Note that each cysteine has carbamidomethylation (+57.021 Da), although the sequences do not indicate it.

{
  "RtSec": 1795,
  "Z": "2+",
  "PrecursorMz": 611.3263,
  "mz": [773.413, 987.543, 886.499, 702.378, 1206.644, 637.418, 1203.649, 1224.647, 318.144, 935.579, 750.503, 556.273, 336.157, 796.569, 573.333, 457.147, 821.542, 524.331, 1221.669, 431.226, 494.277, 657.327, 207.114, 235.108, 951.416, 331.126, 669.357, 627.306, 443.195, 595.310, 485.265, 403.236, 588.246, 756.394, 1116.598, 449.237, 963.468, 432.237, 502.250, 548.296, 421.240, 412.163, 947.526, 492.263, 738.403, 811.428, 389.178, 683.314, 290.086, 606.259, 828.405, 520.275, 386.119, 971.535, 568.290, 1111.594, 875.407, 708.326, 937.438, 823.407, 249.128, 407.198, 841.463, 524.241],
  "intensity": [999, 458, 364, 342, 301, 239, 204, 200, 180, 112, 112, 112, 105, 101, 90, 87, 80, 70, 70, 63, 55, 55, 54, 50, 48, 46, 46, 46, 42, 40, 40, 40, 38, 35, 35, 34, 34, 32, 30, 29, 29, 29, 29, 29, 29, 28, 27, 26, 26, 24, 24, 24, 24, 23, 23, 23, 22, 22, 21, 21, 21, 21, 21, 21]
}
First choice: SFTIAENQIAK
Certainty: 99%
PTMs: none
Formula: C54H88N14O18
Calculated monoisotopic mass: 1220.6401 Da
Precursor error: -1.7 ppm
Matched intensity: 51%
Cleavages seen: 5 of 10
Cleavage: one end was not made by the enzyme
Peak identities: 773.413 = y7 | 987.543 = y9 | 886.499 = y8 | 702.378 = y6 | 318.144 = b3-H2O | 336.157 = b3 | 573.333 = y5 | 431.226 = b4-H2O | 494.277 = y9++ | 207.114 = a2 | 235.108 = b2 | 485.265 = y9-H2O++ | 756.394 = y7-NH3 | 1116.598 = y10-H2O | 449.237 = b4 | 520.275 = b5

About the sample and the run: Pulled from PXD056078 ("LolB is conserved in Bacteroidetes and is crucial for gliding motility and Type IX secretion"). In terms of species, the sample is from Flavobacterium johnsoniae. Enzyme: trypsin. The spectra were recorded on timsTOF Pro.